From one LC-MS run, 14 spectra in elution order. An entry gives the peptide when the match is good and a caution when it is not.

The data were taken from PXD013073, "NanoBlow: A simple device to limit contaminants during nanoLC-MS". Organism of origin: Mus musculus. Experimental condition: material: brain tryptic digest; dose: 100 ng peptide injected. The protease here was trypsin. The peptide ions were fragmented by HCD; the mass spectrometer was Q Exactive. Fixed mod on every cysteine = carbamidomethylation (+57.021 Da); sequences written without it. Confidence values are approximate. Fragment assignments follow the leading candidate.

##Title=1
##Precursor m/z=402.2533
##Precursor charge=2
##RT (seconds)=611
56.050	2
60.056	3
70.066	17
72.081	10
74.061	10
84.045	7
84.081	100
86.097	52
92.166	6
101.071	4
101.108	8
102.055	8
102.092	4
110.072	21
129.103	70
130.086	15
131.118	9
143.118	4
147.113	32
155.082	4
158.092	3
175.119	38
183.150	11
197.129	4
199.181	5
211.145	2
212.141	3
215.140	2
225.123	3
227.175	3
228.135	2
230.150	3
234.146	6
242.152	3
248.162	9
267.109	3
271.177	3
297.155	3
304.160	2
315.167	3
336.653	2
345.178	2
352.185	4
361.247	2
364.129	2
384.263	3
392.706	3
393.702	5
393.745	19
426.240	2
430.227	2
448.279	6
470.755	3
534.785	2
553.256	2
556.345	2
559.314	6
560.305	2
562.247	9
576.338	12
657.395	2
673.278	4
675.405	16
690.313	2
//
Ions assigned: 147.113 = y1; 248.162 = y2; 361.247 = y3; 448.279 = y4; 576.338 = y5; 675.405 = y6; 556.345 = b5; 657.395 = b6; 129.103 = y1-H2O; 130.086 = y1-NH3; 230.150 = y2-H2O; 559.314 = y5-NH3; 211.145 = b2-NH3; 426.240 = b4-NH3; 101.108 = a1; 393.745 = p-NH3++; 297.155 = internal VQS-H2O; 315.167 = internal VQS; 72.081 = immonium V; 74.061 = immonium T; 84.045 = immonium Q-NH3; 84.081 = immonium K-NH3; 86.097 = immonium L/I; 101.071 = immonium Q
Match: KVQSLTK
Reliability: 0.99
Modified residues: none
Mass error: +1.0 ppm
Source protein: Excitatory amino acid transporter 1 (Slc1a3, P56564)

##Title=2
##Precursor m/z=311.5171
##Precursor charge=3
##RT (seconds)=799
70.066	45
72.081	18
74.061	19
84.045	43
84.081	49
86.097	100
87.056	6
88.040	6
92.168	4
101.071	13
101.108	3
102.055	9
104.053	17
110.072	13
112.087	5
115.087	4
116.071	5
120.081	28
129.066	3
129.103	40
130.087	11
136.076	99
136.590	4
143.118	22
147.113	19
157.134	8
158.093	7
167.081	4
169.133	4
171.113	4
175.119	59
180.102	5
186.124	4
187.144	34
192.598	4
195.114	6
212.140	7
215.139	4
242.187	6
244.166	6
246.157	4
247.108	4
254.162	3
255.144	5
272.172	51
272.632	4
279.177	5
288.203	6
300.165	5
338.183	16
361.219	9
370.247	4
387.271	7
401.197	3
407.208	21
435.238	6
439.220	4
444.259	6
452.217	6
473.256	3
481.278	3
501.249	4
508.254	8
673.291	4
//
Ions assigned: 175.119 = y1; 272.172 = y2; 136.590 = y2++; 435.238 = y3; 242.187 = b2; 370.247 = b3; 158.093 = y1-NH3; 254.162 = y2-H2O; 255.144 = y2-NH3; 481.278 = b4-NH3; 101.108 = a1; 70.066 = immonium P; 84.045 = immonium Q-NH3; 84.081 = immonium K-NH3; 86.097 = immonium L/I; 101.071 = immonium Q; 112.087 = immonium R-NH3; 136.076 = immonium Y
Match: KLQQYPR
Reliability: 0.95
Modified residues: none
Mass error: +5.9 ppm
Source protein: Dynamin-1 (Dnm1, P39053)

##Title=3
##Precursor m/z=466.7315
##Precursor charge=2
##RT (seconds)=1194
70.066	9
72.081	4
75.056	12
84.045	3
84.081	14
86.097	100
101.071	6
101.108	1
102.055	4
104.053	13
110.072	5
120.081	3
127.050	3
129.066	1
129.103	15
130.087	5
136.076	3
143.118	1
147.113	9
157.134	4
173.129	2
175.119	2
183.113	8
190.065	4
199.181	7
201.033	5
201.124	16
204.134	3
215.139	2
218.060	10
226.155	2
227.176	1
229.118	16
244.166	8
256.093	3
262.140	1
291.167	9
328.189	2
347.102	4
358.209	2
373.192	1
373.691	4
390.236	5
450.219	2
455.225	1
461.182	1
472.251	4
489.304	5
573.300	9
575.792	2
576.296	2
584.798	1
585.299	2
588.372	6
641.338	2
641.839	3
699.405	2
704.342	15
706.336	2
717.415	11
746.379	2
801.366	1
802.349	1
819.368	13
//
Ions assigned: 147.113 = y1; 244.166 = y2; 358.209 = y3; 472.251 = y4; 573.300 = y5; 704.342 = y6; 819.368 = y7; 229.118 = b2; 129.103 = y1-H2O; 130.087 = y1-NH3; 226.155 = y2-H2O; 455.225 = y4-NH3; 201.124 = a2; 461.182 = internal MTNN; 70.066 = immonium P; 84.081 = immonium K-NH3; 86.097 = immonium L/I; 101.108 = immonium K; 104.053 = immonium M
Match: LDMTNNPK
Reliability: 0.99
Modified residues: none
Mass error: +5.5 ppm
Source protein: Reticulon-3 (Rtn3, Q9ES97)

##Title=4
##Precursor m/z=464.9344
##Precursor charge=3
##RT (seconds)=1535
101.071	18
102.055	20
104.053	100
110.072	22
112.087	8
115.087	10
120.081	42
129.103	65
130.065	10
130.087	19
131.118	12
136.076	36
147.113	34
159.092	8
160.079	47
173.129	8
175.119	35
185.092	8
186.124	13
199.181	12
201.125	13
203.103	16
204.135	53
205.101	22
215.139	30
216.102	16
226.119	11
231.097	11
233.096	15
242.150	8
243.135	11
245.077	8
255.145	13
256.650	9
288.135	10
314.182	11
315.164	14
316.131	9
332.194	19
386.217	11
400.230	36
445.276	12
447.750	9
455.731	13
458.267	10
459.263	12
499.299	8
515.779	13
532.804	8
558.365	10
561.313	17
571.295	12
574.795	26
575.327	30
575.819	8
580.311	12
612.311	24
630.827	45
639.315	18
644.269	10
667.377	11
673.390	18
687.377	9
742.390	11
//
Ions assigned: 175.119 = y1; 386.217 = y4; 499.299 = y5; 742.390 = y8; 447.750 = b8++; 532.804 = b10++; 561.313 = b11++; 255.145 = y2-NH3; 459.263 = p-NH3+++; 101.071 = immonium Q; 102.055 = immonium E; 112.087 = immonium R-NH3
Match: RRPQIGGELGGPR
Reliability: 0.90
Modified residues: none
Mass error: +4.9 ppm

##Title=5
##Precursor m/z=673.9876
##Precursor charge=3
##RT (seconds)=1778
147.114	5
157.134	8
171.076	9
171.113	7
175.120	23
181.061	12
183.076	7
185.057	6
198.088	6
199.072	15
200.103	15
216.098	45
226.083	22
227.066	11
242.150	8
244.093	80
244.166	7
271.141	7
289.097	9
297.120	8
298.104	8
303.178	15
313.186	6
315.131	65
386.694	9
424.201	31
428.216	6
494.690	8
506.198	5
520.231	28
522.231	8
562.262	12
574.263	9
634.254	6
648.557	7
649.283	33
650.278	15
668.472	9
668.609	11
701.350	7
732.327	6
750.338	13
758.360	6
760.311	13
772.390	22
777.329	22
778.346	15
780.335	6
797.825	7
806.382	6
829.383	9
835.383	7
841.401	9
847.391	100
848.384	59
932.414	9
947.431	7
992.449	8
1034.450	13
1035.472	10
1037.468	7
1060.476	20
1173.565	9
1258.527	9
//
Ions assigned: 175.120 = y1; 303.178 = y3; 562.262 = y6; 649.283 = y7; 750.338 = y8; 847.391 = y9; 424.201 = y9++; 701.350 = b7; 772.390 = b8; 386.694 = b8++; 932.414 = b9; 1060.476 = b10; 1173.565 = b11; 732.327 = y8-H2O; 829.383 = y9-H2O; 522.231 = b10-NH3++; 244.093 = internal GDA
Match: KAEAATEACQLPTSSGDAGR
Reliability: 0.99
Modified residues: only the fixed ones
Mass error: +4.1 ppm
Source protein: DCN1-like protein 3 (Dcun1d3, Q8K0V2)

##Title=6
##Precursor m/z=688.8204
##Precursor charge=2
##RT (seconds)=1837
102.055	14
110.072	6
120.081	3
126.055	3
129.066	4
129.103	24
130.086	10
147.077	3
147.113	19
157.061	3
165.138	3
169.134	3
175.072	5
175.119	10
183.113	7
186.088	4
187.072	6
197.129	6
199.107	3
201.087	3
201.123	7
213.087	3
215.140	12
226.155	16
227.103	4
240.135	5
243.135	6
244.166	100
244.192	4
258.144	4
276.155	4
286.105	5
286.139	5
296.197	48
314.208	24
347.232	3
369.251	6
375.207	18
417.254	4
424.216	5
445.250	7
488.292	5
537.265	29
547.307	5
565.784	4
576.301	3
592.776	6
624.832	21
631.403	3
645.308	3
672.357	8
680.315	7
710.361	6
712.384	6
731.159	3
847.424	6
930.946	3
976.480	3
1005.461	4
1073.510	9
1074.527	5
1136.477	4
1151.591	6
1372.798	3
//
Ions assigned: 175.119 = y1; 547.307 = y4; 710.361 = y5; 847.424 = y6; 424.216 = y6++; 976.480 = y7; 1073.510 = y8; 537.265 = y8++; 645.308 = y10++; 175.072 = b2; 592.776 = y9-H2O++; 157.061 = b2-H2O; 286.105 = b3-H2O; 147.077 = a2; 680.315 = p-NH3++; 102.055 = immonium E; 110.072 = immonium H
Match: SSEPEHYCLVR
Reliability: 0.99
Modified residues: only the fixed ones
Mass error: +5.2 ppm
Source protein: Inositol-trisphosphate 3-kinase A (Itpka, Q8R071)

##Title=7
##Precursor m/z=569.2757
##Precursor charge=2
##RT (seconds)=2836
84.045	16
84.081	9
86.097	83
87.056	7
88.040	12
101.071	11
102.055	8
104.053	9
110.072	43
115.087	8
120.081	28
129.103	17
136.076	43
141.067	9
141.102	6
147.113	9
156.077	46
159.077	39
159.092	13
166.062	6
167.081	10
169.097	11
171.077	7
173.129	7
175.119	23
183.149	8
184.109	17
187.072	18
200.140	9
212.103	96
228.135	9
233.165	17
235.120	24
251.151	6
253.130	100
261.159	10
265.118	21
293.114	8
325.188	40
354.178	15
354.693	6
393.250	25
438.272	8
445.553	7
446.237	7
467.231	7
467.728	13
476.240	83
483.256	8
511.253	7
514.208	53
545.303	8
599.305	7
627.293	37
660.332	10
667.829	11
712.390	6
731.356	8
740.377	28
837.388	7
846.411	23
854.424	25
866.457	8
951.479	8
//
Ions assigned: 147.113 = y1; 446.237 = y4; 545.303 = y5; 660.332 = y6; 261.159 = b2; 129.103 = y1-H2O; 233.165 = a2; 84.045 = immonium Q-NH3; 84.081 = immonium K-NH3; 86.097 = immonium L/I; 87.056 = immonium N; 88.040 = immonium D; 101.071 = immonium Q; 120.081 = immonium F
Match: LFCGDVGQNK
Reliability: 0.45
Close rivals: IFCGDVGQNK [0.45]

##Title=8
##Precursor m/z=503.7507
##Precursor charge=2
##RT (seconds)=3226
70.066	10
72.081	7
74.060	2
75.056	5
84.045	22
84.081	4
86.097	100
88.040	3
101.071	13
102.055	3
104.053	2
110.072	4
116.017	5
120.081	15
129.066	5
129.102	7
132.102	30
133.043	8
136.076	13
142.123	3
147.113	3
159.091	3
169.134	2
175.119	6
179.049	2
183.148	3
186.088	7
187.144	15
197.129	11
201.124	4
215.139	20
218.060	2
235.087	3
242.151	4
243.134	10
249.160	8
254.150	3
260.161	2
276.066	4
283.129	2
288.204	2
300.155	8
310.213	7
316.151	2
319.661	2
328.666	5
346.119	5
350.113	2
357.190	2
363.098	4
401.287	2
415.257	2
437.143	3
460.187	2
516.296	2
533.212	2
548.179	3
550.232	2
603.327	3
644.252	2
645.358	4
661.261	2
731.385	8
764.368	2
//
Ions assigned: 132.102 = y1; 260.161 = y2; 215.139 = b2; 415.257 = b4; 242.151 = y2-H2O; 243.134 = y2-NH3; 300.155 = y3-NH3; 460.187 = y4-NH3; 661.261 = y6-H2O; 197.129 = b2-H2O; 310.213 = b3-H2O; 187.144 = a2; 186.088 = internal GQ; 201.124 = internal IS; 218.060 = internal CG; 276.066 = internal DC; 316.151 = internal ISD; 346.119 = internal CGQ; 363.098 = internal SDC; 74.060 = immonium T; 84.045 = immonium Q-NH3; 86.097 = immonium L/I; 88.040 = immonium D; 101.071 = immonium Q; 133.043 = immonium C(cam)
Match: ITISDCGQL
Reliability: 0.99
Modified residues: only the fixed ones
Mass error: +6.7 ppm
Source protein: Peptidyl-prolyl cis-trans isomerase A (Ppia, P17742)

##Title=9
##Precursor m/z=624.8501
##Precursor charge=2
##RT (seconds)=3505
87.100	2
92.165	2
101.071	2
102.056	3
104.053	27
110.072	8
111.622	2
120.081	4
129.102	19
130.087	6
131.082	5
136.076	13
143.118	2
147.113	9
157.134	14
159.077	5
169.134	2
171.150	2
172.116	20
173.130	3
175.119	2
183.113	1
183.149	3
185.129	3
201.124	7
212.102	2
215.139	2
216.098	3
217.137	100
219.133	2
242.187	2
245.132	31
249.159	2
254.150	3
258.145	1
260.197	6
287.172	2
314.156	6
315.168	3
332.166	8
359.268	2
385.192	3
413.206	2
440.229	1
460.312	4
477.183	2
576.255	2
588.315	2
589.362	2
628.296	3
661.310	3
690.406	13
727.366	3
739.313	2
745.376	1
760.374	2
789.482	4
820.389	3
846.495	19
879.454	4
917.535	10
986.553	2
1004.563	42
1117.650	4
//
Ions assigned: 147.113 = y1; 260.197 = y2; 359.268 = y3; 460.312 = y4; 589.362 = y5; 690.406 = y6; 789.482 = y7; 846.495 = y8; 917.535 = y9; 1004.563 = y10; 1117.650 = y11; 245.132 = b2; 332.166 = b3; 129.102 = y1-H2O; 130.087 = y1-NH3; 242.187 = y2-H2O; 986.553 = y10-H2O; 314.156 = b3-H2O; 385.192 = b4-H2O; 217.137 = a2; 131.082 = internal SA-CO; 159.077 = internal SA; 173.130 = internal LS-CO; 183.113 = internal LS-H2O; 201.124 = internal LS; 216.098 = internal SAG; 258.145 = internal GVT; 315.168 = internal SAGV; 102.056 = immonium E; 104.053 = immonium M
Match: MLSAGVTETVLK
Reliability: 0.99
Modified residues: none
Mass error: +4.9 ppm

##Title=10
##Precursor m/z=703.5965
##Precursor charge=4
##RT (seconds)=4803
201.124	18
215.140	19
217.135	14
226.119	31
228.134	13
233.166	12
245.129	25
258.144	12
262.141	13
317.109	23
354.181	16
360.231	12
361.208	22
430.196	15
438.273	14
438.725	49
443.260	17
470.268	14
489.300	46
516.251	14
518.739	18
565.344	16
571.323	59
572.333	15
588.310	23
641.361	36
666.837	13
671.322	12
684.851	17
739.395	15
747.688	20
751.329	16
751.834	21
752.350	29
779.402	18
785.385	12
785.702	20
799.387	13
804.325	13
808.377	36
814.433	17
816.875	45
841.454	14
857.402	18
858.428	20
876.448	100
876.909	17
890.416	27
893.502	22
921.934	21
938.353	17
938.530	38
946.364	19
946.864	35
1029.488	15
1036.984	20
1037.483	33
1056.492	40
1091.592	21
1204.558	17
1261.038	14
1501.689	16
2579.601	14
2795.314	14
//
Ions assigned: 262.141 = y2; 361.208 = y3; 1204.558 = y11; 671.322 = y12++; 1501.689 = y13; 751.329 = y13++; 857.402 = y15++; 921.934 = y16++; 1036.984 = y18++; 747.688 = y20+++; 785.702 = y21+++; 245.129 = b2; 571.323 = b5; 217.135 = a2; 430.196 = internal EGDK; 751.834 = y13++ M+1; 1037.483 = y18++ M+1
Match: FPVLNPATEEVICHVEEGDKADVDK
Reliability: 0.90
Modified residues: only the fixed ones
Mass error: +4.8 ppm

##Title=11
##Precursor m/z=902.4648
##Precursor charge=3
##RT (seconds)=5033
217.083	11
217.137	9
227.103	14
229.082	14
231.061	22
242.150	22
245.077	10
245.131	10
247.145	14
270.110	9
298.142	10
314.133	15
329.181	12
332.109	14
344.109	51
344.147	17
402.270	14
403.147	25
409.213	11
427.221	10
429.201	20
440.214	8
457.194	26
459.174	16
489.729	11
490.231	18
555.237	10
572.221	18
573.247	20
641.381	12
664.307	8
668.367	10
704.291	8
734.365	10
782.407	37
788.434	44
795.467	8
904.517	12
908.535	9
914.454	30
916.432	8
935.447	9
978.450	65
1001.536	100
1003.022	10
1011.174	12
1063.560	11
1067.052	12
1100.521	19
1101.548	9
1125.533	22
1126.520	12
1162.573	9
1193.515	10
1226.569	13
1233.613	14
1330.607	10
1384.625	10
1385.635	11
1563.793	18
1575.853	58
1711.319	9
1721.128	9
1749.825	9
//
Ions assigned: 402.270 = y4; 908.535 = y8; 1575.853 = y14; 788.434 = y14++; 1001.536 = y18++; 1067.052 = y19++; 242.150 = b3; 329.181 = b4; 573.247 = b6; 704.291 = b7; 440.214 = b5-H2O; 555.237 = b6-H2O; 298.142 = internal PEA; 314.133 = internal PES; 332.109 = internal SED; 403.147 = internal ASED; 427.221 = internal PESL
Match: AVASEDMPESLPEAEQLLQQHAAIK
Reliability: 0.90
Modified residues: none
Mass error: +12.8 ppm
Source protein: Spectrin beta chain, erythrocytic (Sptb, P15508)

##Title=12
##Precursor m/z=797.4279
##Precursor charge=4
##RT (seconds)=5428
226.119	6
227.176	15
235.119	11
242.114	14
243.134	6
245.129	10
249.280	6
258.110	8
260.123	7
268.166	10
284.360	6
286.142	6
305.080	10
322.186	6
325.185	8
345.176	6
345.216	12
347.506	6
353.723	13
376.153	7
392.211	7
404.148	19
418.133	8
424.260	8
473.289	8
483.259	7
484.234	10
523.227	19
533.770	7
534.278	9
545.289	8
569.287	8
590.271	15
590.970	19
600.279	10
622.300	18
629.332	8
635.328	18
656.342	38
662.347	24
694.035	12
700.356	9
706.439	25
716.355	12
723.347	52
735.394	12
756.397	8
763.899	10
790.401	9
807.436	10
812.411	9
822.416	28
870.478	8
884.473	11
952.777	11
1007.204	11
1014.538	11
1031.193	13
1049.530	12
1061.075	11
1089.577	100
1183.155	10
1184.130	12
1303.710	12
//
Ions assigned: 523.227 = y4; 622.300 = y5; 723.347 = y6; 822.416 = y7; 1089.577 = y10; 545.289 = y10++; 1303.710 = y12; 1061.075 = y20++; 245.129 = b2; 484.234 = b9++; 533.770 = b10++; 569.287 = b11++; 590.970 = b17+++; 662.347 = b19+++; 1183.155 = b23++; 268.166 = internal PAV
Match: FPSNSPVTHVAANTLPHLTIPAVVTVTCSR
Reliability: 0.90
Modified residues: only the fixed ones
Mass error: +5.3 ppm
Source protein: Neurobeachin (Nbea, Q9EPN1)

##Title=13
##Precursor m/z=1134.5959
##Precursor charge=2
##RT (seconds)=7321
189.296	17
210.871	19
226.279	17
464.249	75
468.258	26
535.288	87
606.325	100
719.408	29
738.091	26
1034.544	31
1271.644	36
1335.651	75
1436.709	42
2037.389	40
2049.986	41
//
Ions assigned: 1335.651 = y11; 1436.709 = y12; 464.249 = b5; 535.288 = b6; 606.325 = b7; 719.408 = b8
Match: (pyro)-QPVGVAAIITPWNFPSAM(ox)ITR
Reliability: 0.90
Modified residues: cyclisation to pyroglutamate on the N-terminus and oxidation on M18
Mass error: -0.0 ppm
Source protein: Succinate-semialdehyde dehydrogenase, mitochondrial (Aldh5a1, Q8BWF0)

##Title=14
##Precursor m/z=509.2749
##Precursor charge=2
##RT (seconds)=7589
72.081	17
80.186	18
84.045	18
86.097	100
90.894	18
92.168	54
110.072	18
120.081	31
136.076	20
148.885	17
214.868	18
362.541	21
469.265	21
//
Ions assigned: 469.265 = b4; 84.045 = immonium E-H2O; 86.097 = immonium L/I; 110.072 = immonium H; 120.081 = immonium F
Match: HLFAEATTK
Reliability: 0.60
Close rivals: something else [0.40]